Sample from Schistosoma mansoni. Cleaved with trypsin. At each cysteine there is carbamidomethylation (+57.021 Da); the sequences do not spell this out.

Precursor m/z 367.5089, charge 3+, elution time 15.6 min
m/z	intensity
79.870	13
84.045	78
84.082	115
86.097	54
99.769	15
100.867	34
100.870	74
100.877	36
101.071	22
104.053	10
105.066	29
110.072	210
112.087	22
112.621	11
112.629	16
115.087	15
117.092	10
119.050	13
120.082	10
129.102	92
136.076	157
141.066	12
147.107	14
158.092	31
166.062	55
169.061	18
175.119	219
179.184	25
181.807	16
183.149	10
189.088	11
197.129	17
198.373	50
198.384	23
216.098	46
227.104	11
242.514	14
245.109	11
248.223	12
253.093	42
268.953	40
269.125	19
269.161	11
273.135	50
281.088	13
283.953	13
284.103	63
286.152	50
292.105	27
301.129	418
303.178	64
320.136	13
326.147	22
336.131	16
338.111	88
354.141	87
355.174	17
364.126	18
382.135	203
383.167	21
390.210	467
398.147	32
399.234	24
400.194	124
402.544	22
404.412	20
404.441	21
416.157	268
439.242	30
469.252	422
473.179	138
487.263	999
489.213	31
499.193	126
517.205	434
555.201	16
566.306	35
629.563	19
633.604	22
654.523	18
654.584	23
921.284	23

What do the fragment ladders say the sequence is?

Charge 3+ and m/z 367.5089 put the neutral mass of the precursor at 1099.505 Da.

In the y series, reading runs from the C-terminus and begins at water plus a proton (19.018):
y1 175.119: +156.101 = R
y2 303.178: +128.059 = Q
y3 390.210: +87.032 = S
y4 487.263: +97.053 = P
From the final y ion to the whole peptide (MH+): 613.25 = residues not identified by this step

b ladder (N-terminus first), start = proton (1.007):
b2 301.129: +300.122 = possibly H + Y, or N + W (order not shown)
b3 416.157: +115.028 = D
b4 517.205: +101.048 = T

The complement of y 487.263 lies 97.05 from b 517.205: P

Together the steps give [gap 300.122]DTPPSQR, with each open stretch written as its mass.

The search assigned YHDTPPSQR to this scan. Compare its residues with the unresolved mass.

300.122 Da is YH, whose residues add up to 300.122.
Total: 1099.505 Da calculated, 1099.505 Da from the precursor.

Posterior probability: 99%
Peak annotations: Imm-Q-NH3 at 84.05, Imm-Q at 101.07, Imm-H at 110.07, Imm-R-NH3 at 112.09, Imm-Y at 136.08, y1-NH3 at 158.09, y1 at 175.12, internal SQ at 216.10, internal HD at 253.09, a2 at 273.14, y2-NH3 at 286.15, b2 at 301.13, y2 at 303.18, internal HDT-H2O at 336.13, internal HDT at 354.14, y3 at 390.21, b3-H2O at 398.15, b3 at 416.16, y4-H2O at 469.25, y4 at 487.26, a4 at 489.21, b4-H2O at 499.19, b4 at 517.21, y5-H2O at 566.31